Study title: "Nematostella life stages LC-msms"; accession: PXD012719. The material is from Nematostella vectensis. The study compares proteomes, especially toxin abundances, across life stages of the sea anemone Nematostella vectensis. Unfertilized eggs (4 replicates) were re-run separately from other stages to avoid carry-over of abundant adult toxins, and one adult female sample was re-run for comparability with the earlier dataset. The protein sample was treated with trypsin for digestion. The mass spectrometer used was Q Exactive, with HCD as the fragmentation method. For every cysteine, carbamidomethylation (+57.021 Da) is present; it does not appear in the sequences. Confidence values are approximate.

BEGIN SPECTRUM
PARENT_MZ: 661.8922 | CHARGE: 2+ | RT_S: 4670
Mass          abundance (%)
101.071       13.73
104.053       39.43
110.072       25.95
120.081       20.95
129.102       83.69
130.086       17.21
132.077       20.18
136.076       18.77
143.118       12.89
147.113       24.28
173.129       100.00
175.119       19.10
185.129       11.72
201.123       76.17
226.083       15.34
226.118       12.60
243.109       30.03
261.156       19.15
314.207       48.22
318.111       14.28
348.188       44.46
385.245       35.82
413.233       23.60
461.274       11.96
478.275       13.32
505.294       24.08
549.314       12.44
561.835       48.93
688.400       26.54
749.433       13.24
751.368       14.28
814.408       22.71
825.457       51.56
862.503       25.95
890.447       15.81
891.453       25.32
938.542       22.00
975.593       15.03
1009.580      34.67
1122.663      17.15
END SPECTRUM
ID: SIIALHNLISNK
Certainty: high, 99%
Could also be: nothing close
Modifications: none; Calculated mass: 1321.7718 Da; Bond coverage: 10 of 11; Protein's organism: Nematostella vectensis; Order taken from the database: S1-I2
Assigned peaks: 147.113 (y1), 261.156 (y2), 348.188 (y3), 461.274 (y4), 688.400 (y6), 825.457 (y7), 413.233 (y7 2+), 938.542 (y8), 1009.580 (y9), 505.294 (y9 2+), 1122.663 (y10), 561.835 (y10 2+), 201.123 (b2), 314.207 (b3), 385.245 (b4), 749.433 (b7), 975.593 (b9), 129.102 (y1-H2O), 130.086 (y1-NH3), 173.129 (a2), 185.129 (int(IA)), 478.275 (int(LHNL)), 110.072 (immonium H)